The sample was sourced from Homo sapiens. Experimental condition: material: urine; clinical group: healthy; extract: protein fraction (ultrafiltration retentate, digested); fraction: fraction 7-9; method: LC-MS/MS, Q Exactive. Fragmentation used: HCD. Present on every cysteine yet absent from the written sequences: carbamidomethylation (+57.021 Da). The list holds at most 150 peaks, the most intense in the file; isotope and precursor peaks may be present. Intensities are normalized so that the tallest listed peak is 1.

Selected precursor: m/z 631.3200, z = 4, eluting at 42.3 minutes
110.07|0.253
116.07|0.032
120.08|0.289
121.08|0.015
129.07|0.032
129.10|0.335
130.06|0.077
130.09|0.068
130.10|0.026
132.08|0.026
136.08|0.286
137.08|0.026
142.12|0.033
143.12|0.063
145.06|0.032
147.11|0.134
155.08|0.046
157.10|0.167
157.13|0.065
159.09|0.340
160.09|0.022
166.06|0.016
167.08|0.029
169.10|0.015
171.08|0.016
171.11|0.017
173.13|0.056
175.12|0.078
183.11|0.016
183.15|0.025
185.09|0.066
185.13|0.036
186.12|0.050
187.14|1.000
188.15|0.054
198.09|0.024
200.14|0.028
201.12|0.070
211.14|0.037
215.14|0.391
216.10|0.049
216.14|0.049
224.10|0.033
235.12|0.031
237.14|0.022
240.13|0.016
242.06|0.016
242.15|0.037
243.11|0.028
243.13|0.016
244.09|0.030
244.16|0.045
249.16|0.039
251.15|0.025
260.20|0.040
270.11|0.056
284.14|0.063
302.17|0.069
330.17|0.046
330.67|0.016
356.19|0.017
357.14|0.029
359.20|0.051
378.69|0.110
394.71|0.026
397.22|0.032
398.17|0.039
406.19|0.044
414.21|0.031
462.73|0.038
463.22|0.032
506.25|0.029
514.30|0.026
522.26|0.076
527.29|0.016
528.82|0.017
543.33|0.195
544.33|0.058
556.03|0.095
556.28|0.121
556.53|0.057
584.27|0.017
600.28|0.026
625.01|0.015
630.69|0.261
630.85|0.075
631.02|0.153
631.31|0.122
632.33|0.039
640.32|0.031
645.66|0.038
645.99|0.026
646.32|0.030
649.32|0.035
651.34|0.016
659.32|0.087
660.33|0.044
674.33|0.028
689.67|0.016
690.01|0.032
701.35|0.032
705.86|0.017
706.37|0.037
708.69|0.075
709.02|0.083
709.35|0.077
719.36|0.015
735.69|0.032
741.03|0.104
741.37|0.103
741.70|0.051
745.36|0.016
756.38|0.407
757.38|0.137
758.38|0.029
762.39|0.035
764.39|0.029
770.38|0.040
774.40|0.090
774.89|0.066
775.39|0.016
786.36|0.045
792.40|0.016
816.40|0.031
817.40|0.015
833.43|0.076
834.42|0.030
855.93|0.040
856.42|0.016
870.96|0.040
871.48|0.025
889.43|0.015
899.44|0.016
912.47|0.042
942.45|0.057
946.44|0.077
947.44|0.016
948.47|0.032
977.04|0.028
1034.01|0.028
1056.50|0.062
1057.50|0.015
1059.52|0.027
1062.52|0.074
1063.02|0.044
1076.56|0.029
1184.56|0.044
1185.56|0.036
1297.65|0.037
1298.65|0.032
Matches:
1. TLSPGN[Deamidated]QLYHLIQNWPHYRSP | 65%
2. TLSPGNQ[Deamidated]LYHLIQNWPHYRSP | 35%
Source protein: Peptidoglycan recognition protein 1 (PGLYRP1, O75594)
Location: 176-196
Taxon: Homo sapiens
Fragment assignments for the first candidate: 110.07 is immonium H, 116.07 is y1, 136.08 is immonium Y, 137.08 is immonium Y iso1, 155.08 is internal-PG, 159.09 is immonium W, 160.09 is immonium W iso1, 173.13 is internal-LS-28, 183.11 is internal-LS-18, 185.09 is y2-18, 187.14 is a2, 188.15 is a2 iso1, 201.12 is internal-LS, 215.14 is b2, 216.10 is internal-N[Deamidated]Q-28, 216.14 is b2 iso1, 235.12 is internal-PH, 242.15 is internal-QL, 243.11 is internal-QN, 244.09 is internal-N[Deamidated]Q, 251.15 is internal-HL, 270.11 is internal-PGN[Deamidated], 302.17 is b3, 330.17 is y5(2+), 330.67 is y5(2+) iso1, 356.19 is internal-IQN, 357.14 is internal-SPGN[Deamidated], 359.20 is y3, 378.69 is y6(2+), 398.17 is internal-PGN[Deamidated]Q, 462.73 is y7-18(2+), 522.26 is y4, 527.29 is internal-LYHL, 556.03 is y18(4+), 556.28 is y18(4+) iso1, 556.53 is y18(4+) iso2, 584.27 is y9-17(2+), 640.32 is y10-18(2+), 649.32 is y10(2+), 651.34 is y15(3+), 659.32 is y5, 689.67 is y16(3+), 690.01 is y16(3+) iso1, 705.86 is y11(2+), 708.69 is y17(3+), 709.02 is y17(3+) iso1, 709.35 is y17(3+) iso2, 741.03 is y18(3+), 741.37 is y18(3+) iso1, 741.70 is y18(3+) iso2, 756.38 is y6, 757.38 is y6 iso1, 758.38 is y6 iso2, 774.40 is y12(2+), 855.93 is y13(2+), 912.47 is y14(2+), 942.45 is y7, 1034.01 is y16(2+), 1056.50 is y8, 1062.52 is y17(2+), 1063.02 is y17(2+) iso1, 1184.56 is y9, 1185.56 is y9 iso1, 1297.65 is y10, 1298.65 is y10 iso1